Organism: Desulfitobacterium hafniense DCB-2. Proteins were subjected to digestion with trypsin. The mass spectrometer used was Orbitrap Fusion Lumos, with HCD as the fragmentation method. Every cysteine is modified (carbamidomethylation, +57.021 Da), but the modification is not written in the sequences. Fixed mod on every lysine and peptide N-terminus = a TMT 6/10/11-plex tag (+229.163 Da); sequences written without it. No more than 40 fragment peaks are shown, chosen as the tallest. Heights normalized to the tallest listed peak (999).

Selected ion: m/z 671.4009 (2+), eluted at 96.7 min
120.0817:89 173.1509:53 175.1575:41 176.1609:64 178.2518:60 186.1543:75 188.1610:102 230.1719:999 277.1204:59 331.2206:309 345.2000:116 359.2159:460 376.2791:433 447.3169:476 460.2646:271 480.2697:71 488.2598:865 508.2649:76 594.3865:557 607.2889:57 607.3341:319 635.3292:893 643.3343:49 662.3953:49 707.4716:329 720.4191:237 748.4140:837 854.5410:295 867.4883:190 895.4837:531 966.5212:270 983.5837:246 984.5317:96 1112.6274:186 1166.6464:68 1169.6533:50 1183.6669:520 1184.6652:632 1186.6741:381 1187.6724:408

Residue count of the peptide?
Length: 7 residues.

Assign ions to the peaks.
376.2791,y1 +K
447.3169,y2 +A
594.3865,y3 +F
707.4716,y4 +L
854.5410,y5 +F
983.5837,y6 +E
359.2159,b1 +E
488.2598,b2 +E
635.3292,b3 +F
748.4140,b4 +L
895.4837,b5 +F
966.5212,b6 +A
331.2206,a1
460.2646,a2
607.3341,a3
720.4191,a4
867.4883,a5
662.3953,p-H2O++
277.1204,internal EF
120.0817,immonium F
230.1719,tag ion

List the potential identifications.
1. EEFLFAK (99%)

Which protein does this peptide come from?
Agmatinase (Dhaf_0178, B8FZG3), residues 176 to 182.

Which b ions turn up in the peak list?
b1, b2, b3, b4, b5 and b6.

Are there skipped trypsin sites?
Zero.

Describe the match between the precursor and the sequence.
The m/z calculates to 671.3946, so the error is +9.4 ppm.